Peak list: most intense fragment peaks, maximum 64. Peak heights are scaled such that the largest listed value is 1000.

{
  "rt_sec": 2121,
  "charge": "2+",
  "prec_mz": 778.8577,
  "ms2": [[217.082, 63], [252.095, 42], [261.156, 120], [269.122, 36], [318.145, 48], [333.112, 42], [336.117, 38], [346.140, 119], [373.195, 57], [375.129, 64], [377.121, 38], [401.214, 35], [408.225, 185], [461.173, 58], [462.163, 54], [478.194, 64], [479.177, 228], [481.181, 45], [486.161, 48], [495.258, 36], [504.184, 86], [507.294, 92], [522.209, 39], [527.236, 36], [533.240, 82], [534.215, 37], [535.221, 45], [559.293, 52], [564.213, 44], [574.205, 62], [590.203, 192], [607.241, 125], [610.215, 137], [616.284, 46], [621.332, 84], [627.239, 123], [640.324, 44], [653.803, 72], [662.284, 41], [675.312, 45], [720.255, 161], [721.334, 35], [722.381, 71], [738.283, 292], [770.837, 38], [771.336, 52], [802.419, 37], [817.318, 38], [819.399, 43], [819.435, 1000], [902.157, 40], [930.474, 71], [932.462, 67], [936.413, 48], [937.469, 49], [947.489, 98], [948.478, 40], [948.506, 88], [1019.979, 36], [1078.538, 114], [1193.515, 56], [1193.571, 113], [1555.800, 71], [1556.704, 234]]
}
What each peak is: 261.156 y3 +GGK, 408.225 y4 +F, 507.294 y5 +V, 621.332 y6 +N, 722.381 y7 +T, 819.435 y8 +P, 947.489 y9 +Q, 1078.538 y10 +M, 1193.571 y11 +D, 479.177 b4, 610.215 b5 +M, 738.283 b6 +Q, 802.419 y8-NH3, 401.214 y8-H2O(2+), 930.474 y9-NH3, 346.140 b3-H2O, 461.173 b4-H2O, 720.255 b6-H2O, 817.318 b7-H2O, 1556.704 prec, 217.082 int. SQ(+0.98)
Suggested sequence: FSQ(+0.98)DMQPTNVFGGK - 95%
Calculated monoisotopic mass: 1555.6977 Da; Mass error: +2.0 ppm; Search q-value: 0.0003; Measured neutral mass: 1555.701 Da; Residues the ladder does not order: F1-Q3, G12-K14

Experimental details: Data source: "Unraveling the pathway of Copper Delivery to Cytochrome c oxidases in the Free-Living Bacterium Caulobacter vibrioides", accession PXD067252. Sample species: Caulobacter vibrioides NA1000. Cleaved with trypsin. Spectra from timsTOF Pro.